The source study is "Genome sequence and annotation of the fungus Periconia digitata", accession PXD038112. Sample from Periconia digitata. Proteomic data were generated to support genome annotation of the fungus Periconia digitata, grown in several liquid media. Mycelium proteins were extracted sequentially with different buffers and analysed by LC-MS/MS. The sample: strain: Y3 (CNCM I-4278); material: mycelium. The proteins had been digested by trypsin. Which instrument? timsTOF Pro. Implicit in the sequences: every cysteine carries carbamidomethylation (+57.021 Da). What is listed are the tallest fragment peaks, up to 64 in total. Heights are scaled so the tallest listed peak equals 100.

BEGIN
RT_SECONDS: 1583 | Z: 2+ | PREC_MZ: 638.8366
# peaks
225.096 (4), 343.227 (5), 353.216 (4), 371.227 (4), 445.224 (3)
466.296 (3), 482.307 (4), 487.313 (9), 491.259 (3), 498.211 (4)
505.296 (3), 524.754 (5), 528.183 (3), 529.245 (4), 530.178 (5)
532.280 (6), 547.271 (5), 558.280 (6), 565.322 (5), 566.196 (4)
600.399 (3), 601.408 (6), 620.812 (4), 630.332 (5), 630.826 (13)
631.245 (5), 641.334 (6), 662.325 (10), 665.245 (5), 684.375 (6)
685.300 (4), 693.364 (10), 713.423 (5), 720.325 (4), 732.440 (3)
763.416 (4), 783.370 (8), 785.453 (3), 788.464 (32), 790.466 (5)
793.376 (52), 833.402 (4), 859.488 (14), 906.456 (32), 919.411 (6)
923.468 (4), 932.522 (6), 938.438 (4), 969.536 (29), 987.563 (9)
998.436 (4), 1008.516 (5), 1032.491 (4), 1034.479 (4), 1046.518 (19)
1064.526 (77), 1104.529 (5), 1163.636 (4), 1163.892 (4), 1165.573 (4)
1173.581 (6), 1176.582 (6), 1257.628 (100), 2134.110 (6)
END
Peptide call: LVGTIMTVDEAK
Reliability: probable
Not ruled out: none
Modified residues: none | Chemical formula: C55H97N13O19S | Neutral mass: 1275.659 Da
Fragment assignments: 353.216 -> b4-H2O, 371.227 -> b4, 466.296 -> b5-H2O, 630.332 -> prec-NH3^2, 793.376 -> y7, 906.456 -> y8, 1046.518 -> y10-H2O, 1064.526 -> y10